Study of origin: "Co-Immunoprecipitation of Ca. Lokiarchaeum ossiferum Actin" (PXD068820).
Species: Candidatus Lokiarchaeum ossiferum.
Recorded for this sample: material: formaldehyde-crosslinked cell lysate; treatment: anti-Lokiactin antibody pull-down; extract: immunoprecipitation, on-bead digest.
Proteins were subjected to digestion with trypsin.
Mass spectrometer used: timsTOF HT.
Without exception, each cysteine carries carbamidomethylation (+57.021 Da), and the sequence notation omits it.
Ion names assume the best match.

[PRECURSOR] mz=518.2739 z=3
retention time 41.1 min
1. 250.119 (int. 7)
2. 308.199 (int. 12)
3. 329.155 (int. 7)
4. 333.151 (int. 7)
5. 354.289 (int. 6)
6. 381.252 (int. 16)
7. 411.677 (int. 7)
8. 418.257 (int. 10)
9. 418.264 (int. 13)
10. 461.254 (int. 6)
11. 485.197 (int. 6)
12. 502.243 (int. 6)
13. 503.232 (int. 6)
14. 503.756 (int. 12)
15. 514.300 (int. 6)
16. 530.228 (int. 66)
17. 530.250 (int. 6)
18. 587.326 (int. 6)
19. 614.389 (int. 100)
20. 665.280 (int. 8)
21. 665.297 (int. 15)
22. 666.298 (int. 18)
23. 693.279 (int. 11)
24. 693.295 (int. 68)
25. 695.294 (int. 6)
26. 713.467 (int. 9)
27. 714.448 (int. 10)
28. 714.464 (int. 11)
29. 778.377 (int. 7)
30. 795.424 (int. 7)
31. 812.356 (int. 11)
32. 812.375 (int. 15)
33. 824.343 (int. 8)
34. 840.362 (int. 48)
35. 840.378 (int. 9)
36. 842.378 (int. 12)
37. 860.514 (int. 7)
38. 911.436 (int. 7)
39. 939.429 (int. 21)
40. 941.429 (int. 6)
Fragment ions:
614.389	y6
693.295	b6
530.228	b5
840.362	b7
939.429	b8
665.297	a6
418.264	y4
713.467	y7
860.514	y8
911.436	a8
329.155	b3
411.677	b7-H2O²⁺
Rank 1: RDGSNYFVPVAISK (0.90)
Mods: none; Elemental formula: C70H109N19O21; Precursor error: -3.0 ppm; Intensity explained: 60%; Protein: 50S ribosomal protein L24 (NEF87_003557, A0ABY6HY79); Protein positions: 86-99; Observed mass: 1551.800 Da